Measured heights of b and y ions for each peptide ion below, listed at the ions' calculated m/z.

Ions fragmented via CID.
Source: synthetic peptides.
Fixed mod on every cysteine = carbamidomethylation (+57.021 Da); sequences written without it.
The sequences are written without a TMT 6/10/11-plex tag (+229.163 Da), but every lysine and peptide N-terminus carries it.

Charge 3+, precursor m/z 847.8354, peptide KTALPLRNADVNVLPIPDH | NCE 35
368.156 (17) [y(3)] 578.293 (7) [y(5)] 691.377 (3) [y(6)] 712.461 (1) [b(9)^2]
769.975 (22) [b(10)^2] 790.446 (1) [y(7)] 819.509 (4) [b(11)^2] 876.530 (10) [b(12)^2]
904.489 (1) [y(8)] 926.064 (27) [b(13)^2] 982.607 (82) [b(14)^2] 1003.557 (3) [y(9)]
1031.133 (15) [b(15)^2] 1087.675 (100) [b(16)^2] 1193.715 (17) [b(18)^2] 1538.942 (1) [b(10)]

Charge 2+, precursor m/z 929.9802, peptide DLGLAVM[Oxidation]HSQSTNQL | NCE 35
345.197 (33) [b(1)] 458.281 (10) [b(2)] 515.303 (37) [b(3)] 541.797 (3) [b(8)^2]
562.283 (7) [y(5)] 585.313 (10) [b(9)^2] 628.387 (33) [b(4)] 649.342 (13) [b(10)^2]
690.342 (10) [y(6)] 692.858 (10) [b(11)^2] 699.424 (50) [b(5)] 701.343 (7) [y(13)^2]
743.382 (10) [b(12)^2] 757.885 (13) [y(14)^2] 777.374 (23) [y(7)] 798.492 (77) [b(6)]
800.404 (37) [b(13)^2] 864.433 (100) [b(14)^2] 914.433 (17) [y(8)] 945.528 (30) [b(7)]
1061.468 (23) [y(9)] 1082.587 (33) [b(8)] 1160.536 (10) [y(10)] 1169.619 (17) [b(9)]
1231.574 (13) [y(11)] 1297.677 (17) [b(10)] 1384.709 (7) [b(11)] 1401.679 (7) [y(13)]
1514.763 (20) [y(14)]

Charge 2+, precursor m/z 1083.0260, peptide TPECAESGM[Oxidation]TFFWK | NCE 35
376.276 (33) [y(1)] 562.355 (67) [y(2)] 709.423 (67) [y(3)] 856.492 (33) [y(4)]
917.424 (100) [b(6)] 1004.456 (33) [b(7)] 1248.628 (33) [y(8)] 1834.834 (67) [y(13)]

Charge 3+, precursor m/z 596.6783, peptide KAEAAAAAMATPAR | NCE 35
175.119 (1) [y(1)] 294.218 (2) [b(1)^2] 329.736 (3) [b(2)^2] 343.209 (10) [y(3)]
394.258 (29) [b(3)^2] 429.776 (18) [b(4)^2] 444.257 (6) [y(4)] 465.295 (33) [b(5)^2]
500.813 (42) [b(6)^2] 515.294 (20) [y(5)] 536.332 (32) [b(7)^2] 565.785 (8) [y(12)^2]
571.850 (59) [b(8)^2] 637.371 (100) [b(9)^2] 646.334 (13) [y(6)] 672.889 (19) [b(10)^2]
717.371 (16) [y(7)] 723.413 (10) [b(11)^2] 771.939 (2) [b(12)^2] 787.508 (1) [b(3)]
788.408 (14) [y(8)] 807.458 (6) [b(13)^2] 858.545 (1) [b(4)] 859.445 (9) [y(9)]
929.582 (2) [b(5)] 930.483 (5) [y(10)] 1000.619 (3) [b(6)] 1001.520 (7) [y(11)]
1142.693 (1) [b(8)] 1201.599 (1) [y(13)]

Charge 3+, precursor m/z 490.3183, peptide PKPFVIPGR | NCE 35
175.119 (10) [y(1)] 329.193 (94) [y(3)] 342.744 (75) [b(2)^2] 344.711 (5) [y(6)^2]
391.270 (2) [b(3)^2] 393.237 (2) [y(7)^2] 442.277 (11) [y(4)] 464.805 (28) [b(4)^2]
514.339 (91) [b(5)^2] 541.346 (12) [y(5)] 570.881 (100) [b(6)^2] 571.866 (30) [y(8)^2]
619.407 (4) [b(7)^2] 647.918 (36) [b(8)^2] 684.481 (4) [b(2)] 688.414 (5) [y(6)]
785.467 (68) [y(7)] 1027.670 (2) [b(5)] 1140.755 (2) [b(6)]

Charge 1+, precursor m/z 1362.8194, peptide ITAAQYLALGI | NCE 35
444.302 (2) [b(2)] 515.339 (4) [b(3)] 586.376 (7) [b(4)] 714.435 (25) [b(5)]
877.498 (37) [b(6)] 990.582 (56) [b(7)] 1061.619 (100) [b(8)] 1174.703 (81) [b(9)]
1231.725 (23) [b(10)]